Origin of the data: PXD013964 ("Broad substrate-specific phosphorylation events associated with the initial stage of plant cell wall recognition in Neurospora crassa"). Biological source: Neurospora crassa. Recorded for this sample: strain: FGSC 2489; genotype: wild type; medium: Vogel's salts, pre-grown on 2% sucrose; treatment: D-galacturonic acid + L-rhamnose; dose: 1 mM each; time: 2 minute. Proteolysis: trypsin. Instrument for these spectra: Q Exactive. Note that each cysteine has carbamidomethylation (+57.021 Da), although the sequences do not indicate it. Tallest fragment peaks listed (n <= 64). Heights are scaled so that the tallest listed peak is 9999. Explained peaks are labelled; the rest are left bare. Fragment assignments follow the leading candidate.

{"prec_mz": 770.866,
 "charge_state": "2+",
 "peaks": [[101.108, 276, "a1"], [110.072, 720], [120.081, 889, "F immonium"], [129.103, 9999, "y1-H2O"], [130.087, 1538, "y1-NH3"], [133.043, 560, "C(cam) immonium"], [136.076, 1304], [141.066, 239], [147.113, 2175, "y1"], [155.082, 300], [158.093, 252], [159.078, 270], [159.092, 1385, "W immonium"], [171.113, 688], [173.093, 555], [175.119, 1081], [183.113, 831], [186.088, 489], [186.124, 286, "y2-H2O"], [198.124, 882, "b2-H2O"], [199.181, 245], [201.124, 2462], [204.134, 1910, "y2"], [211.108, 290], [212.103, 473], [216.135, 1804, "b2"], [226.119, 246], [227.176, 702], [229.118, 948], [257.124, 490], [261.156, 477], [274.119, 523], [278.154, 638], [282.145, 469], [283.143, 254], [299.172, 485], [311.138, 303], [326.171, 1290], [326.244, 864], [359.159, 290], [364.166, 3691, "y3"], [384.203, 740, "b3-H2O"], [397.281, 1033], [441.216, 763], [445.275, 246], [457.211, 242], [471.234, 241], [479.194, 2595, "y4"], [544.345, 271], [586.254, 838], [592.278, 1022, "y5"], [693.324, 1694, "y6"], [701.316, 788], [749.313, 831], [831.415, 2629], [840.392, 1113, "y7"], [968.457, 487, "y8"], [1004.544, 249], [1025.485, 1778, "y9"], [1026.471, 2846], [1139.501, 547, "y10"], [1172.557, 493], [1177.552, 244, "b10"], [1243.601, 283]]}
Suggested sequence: KSWNGQFTIDCGK
ID confidence: 0.99
Other possibilities: none found
Chemical formula: C67H101N19O21S
Monoisotopic mass: 1539.7140 Da
Matched intensity: 54%
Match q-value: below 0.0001
Protein match: Vacuolar protease A (pep-4, Q01294)
Location: 308-320
Taxon: Neurospora crassa
Neutral mass: 1539.717 Da
Order not fixed by the main ion series: K1-S2